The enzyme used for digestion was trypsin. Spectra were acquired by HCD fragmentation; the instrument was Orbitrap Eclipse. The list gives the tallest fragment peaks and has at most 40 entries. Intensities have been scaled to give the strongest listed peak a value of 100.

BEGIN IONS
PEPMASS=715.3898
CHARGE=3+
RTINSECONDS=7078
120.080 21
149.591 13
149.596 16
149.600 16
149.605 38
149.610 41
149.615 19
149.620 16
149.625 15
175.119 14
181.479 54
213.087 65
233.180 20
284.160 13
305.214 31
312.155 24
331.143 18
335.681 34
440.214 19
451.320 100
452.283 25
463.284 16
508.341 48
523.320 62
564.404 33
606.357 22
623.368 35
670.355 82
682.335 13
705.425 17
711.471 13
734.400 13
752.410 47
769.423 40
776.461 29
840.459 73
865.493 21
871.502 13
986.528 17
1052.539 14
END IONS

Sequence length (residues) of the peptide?
The peptide is 14 residues long.

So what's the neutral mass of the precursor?
From (m/z − 1.00728) × 3 we get 2143.148 Da.

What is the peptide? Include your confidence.
[TMTpro]-FAM[Oxidation]VAPDVQIEDGK[TMTpro]
Probability correct: 0.99

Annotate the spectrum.
imm F 120.080
PD internal 213.087
whole tag 305.214
PDV internal 312.155
PDVQ internal 440.214
y1 451.320
b1 452.283
y2 508.341
b2 523.320
b3-64 606.357
y3 623.368
b3 670.355
PDVQIE internal 682.335
b4-64 705.425
y4-18 734.400
y4 752.410
b4 769.423
b5-64 776.461
b5 840.459
y5 865.493
b7 1052.539

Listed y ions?
y1, y2, y3, y4 and y5.

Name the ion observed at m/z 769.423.
Identity of m/z 769.423: b4 - the first 4 residues (FAMV), charge 1+.